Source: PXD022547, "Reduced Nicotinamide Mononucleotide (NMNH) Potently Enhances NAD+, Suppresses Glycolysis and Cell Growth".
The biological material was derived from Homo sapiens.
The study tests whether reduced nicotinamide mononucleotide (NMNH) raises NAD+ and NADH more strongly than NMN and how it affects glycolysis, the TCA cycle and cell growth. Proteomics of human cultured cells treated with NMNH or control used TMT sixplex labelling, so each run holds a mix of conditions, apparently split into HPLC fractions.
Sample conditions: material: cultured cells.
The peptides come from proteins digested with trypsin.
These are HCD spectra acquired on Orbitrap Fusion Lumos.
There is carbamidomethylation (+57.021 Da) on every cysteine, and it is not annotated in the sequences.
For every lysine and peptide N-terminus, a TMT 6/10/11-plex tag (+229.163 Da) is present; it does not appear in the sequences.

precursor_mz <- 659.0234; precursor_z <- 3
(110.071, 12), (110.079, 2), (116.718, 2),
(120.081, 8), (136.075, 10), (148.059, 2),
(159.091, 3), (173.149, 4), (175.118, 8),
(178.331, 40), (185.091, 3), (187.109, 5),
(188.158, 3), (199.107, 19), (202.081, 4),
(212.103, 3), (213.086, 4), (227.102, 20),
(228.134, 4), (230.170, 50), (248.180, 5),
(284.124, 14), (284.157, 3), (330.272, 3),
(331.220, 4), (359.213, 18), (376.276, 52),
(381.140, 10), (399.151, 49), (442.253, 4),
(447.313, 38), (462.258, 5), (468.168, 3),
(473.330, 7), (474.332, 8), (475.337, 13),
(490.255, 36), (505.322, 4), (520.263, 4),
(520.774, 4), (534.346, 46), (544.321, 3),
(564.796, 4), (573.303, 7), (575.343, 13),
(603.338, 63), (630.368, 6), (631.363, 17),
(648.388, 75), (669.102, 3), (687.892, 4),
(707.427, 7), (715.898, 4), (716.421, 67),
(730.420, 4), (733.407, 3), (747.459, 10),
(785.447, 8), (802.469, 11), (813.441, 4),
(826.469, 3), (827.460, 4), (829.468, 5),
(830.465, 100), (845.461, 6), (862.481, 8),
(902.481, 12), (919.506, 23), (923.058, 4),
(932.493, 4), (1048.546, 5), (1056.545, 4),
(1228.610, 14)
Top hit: EMILNPEGDVNSAK - 0.99
PTMs: only the fixed ones | Calculated mass: 1974.0498 Da | Mass error: -0.7 ppm | Bond coverage: 13 of 13 | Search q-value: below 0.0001 | Protein: RNA-binding protein 12 (RBM12, Q9NTZ6) | Residues: 530-543 | Species: Homo sapiens
Peak annotations: y1 = 376.276 | y2 = 447.313 | y3 = 534.346 | y4 = 648.388 | y5 = 747.459 | y6 = 862.481 | y7 = 919.506 | y8 = 1048.546 | y9^2 = 573.303 | b1 = 359.213 | b2 = 490.255 | b3 = 603.338 | b4 = 716.421 | b5 = 830.465 | b9 = 1228.610 | y4-17 = 631.363 | y6-17 = 845.461 | y7-17 = 902.481 | y9-17^2 = 564.796 | b5-17 = 813.441 | a1 = 331.220 | a2 = 462.258 | a3 = 575.343 | a5 = 802.469 | internal PE-28 = 199.107 | internal NS = 202.081 | internal NP = 212.103 | internal PE = 227.102 | internal LN = 228.134 | internal PEG = 284.124 | internal PEGD = 399.151 | cleaved tag = 230.170